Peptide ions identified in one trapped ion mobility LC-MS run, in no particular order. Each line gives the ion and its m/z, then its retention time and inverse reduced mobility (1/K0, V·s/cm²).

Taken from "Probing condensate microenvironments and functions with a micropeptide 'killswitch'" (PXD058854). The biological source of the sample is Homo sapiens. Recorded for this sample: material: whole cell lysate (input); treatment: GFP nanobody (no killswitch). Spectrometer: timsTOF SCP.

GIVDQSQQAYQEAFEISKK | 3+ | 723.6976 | 39.1 min | 0.964
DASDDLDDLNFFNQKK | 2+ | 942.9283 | 43.0 min | 1.168
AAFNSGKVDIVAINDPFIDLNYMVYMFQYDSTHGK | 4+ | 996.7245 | 63.3 min | 1.190
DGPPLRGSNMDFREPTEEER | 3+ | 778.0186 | 27.4 min | 0.932
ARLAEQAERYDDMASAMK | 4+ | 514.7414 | 27.5 min | 0.822
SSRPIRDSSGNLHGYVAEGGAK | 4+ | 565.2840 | 16.4 min | 0.932
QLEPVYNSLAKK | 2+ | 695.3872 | 25.3 min | 1.003
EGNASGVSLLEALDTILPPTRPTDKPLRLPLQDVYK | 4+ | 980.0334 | 61.7 min | 1.044
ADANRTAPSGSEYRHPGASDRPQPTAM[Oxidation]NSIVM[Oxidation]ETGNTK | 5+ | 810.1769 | 26.2 min | 1.005
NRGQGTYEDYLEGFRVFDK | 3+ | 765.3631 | 43.6 min | 0.984
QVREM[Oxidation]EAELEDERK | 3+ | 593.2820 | 13.4 min | 0.878
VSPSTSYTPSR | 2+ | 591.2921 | 15.4 min | 0.870
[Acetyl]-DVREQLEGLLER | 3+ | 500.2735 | 41.0 min | 0.776
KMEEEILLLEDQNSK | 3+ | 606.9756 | 37.1 min | 0.873
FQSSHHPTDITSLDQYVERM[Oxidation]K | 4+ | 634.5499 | 36.7 min | 0.915
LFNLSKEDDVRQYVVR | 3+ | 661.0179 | 36.2 min | 0.928
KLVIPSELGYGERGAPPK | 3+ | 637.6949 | 31.3 min | 0.944
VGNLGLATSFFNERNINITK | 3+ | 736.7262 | 47.2 min | 0.937